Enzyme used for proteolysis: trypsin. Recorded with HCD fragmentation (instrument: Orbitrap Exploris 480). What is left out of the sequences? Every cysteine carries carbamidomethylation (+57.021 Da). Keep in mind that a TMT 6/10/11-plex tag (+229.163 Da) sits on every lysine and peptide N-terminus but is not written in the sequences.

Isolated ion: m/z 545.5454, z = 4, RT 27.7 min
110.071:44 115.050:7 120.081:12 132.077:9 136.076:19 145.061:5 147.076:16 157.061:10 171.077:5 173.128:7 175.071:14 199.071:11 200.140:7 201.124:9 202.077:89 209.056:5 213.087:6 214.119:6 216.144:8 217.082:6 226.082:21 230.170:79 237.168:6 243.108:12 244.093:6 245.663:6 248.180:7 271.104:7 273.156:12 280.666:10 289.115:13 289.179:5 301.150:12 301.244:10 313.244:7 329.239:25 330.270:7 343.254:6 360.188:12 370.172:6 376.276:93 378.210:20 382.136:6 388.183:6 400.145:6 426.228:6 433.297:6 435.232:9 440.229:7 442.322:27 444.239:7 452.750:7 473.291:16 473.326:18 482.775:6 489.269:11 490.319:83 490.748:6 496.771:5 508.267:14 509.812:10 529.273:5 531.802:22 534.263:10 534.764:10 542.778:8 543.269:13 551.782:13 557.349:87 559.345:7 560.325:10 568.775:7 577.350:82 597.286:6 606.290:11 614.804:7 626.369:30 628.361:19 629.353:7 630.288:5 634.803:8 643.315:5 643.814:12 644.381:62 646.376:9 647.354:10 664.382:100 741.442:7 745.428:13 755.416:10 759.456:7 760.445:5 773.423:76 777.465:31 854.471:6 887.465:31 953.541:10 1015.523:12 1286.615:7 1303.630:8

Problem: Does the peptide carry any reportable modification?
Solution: No.

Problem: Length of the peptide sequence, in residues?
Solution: Residue count: 17.

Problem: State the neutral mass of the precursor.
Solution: 2178.152 Da; that is (m/z − 1.00728) times 4.

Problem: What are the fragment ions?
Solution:
* 115.050 = GG internal
* 145.061 = SG internal
* 147.076 = SS-CO internal
* 157.061 = SS-H2O internal
* 173.128 = LS-CO internal
* 175.071 = SS internal
* 199.071 = SE-H2O internal
* 201.124 = LS internal
* 214.119 = GGV internal
* 217.082 = SE internal
* 226.082 = EN-H2O internal
* 230.170 = intact tag
* 243.108 = NQ internal
* 244.093 = EN internal
* 245.663 = y2(2+)
* 271.104 = SSN-H2O internal
* 280.666 = y3-NH3(2+)
* 289.115 = SSN internal
* 289.179 = y3(2+)
* 301.150 = SGGV internal
* 301.244 = a1
* 329.239 = b1
* 376.276 = y1
* 442.322 = b2
* 473.291 = y2-NH3
* 490.319 = y2
* 557.349 = b3
* 559.345 = y3-H2O
* 560.325 = y3-NH3
* 577.350 = y3
* 626.369 = b4-H2O
* 644.381 = b4
* 646.376 = y4-H2O
* 647.354 = y4-NH3
* 664.382 = y4
* 745.428 = a5
* 755.416 = b5-H2O
* 759.456 = y5-H2O
* 760.445 = y5-NH3
* 773.423 = b5
* 777.465 = y5
* 887.465 = b6
* 1015.523 = b7
* 1286.615 = b11-NH3
* 1303.630 = b11

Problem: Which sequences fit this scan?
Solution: VLDSENQSSGGVLSSNK, confident, 99%

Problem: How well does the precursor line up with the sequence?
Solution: The error is -0.4 ppm, given a calculated m/z of 545.5456.

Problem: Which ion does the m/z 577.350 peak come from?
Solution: The ion y3 gives the peak at m/z 577.350; it corresponds to the last 3 residues (SNK), charge 1+.

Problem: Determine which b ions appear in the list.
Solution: b1, b2, b3, b4, b5, b6, b7 and b11.

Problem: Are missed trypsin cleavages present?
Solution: Zero.